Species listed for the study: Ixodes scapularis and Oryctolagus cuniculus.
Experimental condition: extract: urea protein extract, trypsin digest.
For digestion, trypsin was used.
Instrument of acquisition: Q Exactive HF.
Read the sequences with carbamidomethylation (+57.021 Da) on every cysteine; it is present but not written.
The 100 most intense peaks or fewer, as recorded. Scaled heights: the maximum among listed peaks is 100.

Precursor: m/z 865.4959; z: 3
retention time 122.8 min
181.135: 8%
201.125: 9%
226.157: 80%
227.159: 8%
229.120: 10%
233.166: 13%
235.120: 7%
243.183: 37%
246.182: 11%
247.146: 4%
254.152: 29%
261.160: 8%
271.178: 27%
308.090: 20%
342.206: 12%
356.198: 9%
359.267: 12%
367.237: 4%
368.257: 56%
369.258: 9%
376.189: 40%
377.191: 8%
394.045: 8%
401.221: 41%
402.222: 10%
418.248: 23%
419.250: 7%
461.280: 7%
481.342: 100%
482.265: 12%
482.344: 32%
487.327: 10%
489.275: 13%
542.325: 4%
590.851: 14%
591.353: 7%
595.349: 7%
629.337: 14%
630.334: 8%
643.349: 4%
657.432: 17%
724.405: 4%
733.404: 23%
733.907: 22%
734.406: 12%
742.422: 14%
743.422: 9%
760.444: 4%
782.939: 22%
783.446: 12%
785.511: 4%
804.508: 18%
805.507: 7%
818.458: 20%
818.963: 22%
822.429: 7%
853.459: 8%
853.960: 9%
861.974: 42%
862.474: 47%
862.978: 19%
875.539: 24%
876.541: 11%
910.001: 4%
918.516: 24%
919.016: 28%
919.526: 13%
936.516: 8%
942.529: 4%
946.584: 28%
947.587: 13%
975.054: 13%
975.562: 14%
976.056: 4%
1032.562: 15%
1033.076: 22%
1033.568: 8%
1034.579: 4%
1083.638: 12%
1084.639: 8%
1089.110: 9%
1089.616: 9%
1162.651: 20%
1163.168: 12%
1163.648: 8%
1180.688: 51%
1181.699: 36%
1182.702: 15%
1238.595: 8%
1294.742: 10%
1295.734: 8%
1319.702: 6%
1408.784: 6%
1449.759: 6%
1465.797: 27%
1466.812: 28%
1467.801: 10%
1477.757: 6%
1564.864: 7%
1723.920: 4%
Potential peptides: {"K(+43.01)VFLDLLSAVGNNPHAAFGLQLVK": "90%"}
Modified residues: carbamylation on K1 | Elemental formula: C120H192N32O32 | Calculated mass: 2593.4380 Da | Precursor mass error: +10.7 ppm | Matched intensity: 69% | Cleavages seen: 20 of 23 | Observed mass: 2593.466 Da
Fragment annotation: 201.125 -> internal-LS, 229.120 -> internal-LD, 233.166 -> internal-FL-CO, 235.120 -> internal-PH, 243.183 -> a2, 246.182 -> y2, 247.146 -> internal-VF, 254.152 -> b2-NH3, 261.160 -> internal-FL, 271.178 -> b2, 342.206 -> internal-LDL, 359.267 -> y3, 376.189 -> internal-FLD, 377.191 -> internal-FLD 13C, 401.221 -> b3-NH3, 402.222 -> b3-NH3 13C, 418.248 -> b3, 419.250 -> b3 13C, 487.327 -> y4, 489.275 -> internal-FLDL, 542.325 -> y10(2+), 590.851 -> y11(2+), 591.353 -> y11(2+) 13C, 629.337 -> b5-NH3, 630.334 -> b5-NH3 13C, 657.432 -> y6, 733.404 -> y14(2+), 733.907 -> y14(2+) 13C, 734.406 -> y14(2+) 13C2, 742.422 -> b6-NH3, 743.422 -> b6-NH3 13C, 782.939 -> y15(2+), 783.446 -> y15(2+) 13C, 804.508 -> y7, 805.507 -> y7 13C, 818.458 -> y16(2+), 818.963 -> y16(2+) 13C, 853.459 -> y17-NH3(2+), 853.960 -> y17-NH3(2+) 13C, 861.974 -> y17(2+), 862.474 -> y17(2+) 13C, 862.978 -> y17(2+) 13C2, 875.539 -> y8, 876.541 -> y8 13C, 910.001 -> y18-NH3(2+), 918.516 -> y18(2+), 919.016 -> y18(2+) 13C, 942.529 -> b8-NH3, 946.584 -> y9, 947.587 -> y9 13C, 975.054 -> y19(2+), 975.562 -> y19(2+) 13C, 976.056 -> y19(2+) 13C2, 1032.562 -> y20(2+), 1083.638 -> y10, 1084.639 -> y10 13C, 1089.110 -> y21(2+), 1089.616 -> y21(2+) 13C, 1162.651 -> y22(2+), 1180.688 -> y11, 1181.699 -> y11 13C, 1182.702 -> y11 13C2, 1294.742 -> y12, 1408.784 -> y13, 1465.797 -> y14, 1466.812 -> y14 13C, 1564.864 -> y15